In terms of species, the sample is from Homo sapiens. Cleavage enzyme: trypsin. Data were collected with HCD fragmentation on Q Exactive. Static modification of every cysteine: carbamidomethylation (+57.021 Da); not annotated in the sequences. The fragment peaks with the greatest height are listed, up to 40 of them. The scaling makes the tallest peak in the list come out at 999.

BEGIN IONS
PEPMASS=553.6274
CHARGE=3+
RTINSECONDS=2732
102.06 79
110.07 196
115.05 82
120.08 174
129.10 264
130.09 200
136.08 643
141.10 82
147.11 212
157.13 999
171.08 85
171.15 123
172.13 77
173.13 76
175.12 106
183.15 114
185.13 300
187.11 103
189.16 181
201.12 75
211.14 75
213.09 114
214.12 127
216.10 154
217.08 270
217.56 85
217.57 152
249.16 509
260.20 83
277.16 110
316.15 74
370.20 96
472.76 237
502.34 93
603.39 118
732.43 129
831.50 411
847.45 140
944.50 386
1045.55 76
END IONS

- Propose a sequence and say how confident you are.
  ALTDVNTPDETK(+114.04)LK, probability 99%

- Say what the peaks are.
  102.06: E immonium | 129.10: y1-H2O+ | 130.09: y1-NH3+ | 147.11: y1+ | 157.13: a2+ | 185.13: b2+ | 260.20: y2+ | 316.15: int TDV | 472.76: y7++ | 502.34: y3+ | 603.39: y4+ | 732.43: y5+ | 847.45: y6+ | 944.50: y7+ | 1045.55: y8+

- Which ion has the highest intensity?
  It is a2+ at m/z 157.13: the first 2 residues (AL), charge 1+, minus CO.

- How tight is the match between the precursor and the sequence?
  The computed m/z is 553.6247; the error is therefore +4.9 ppm.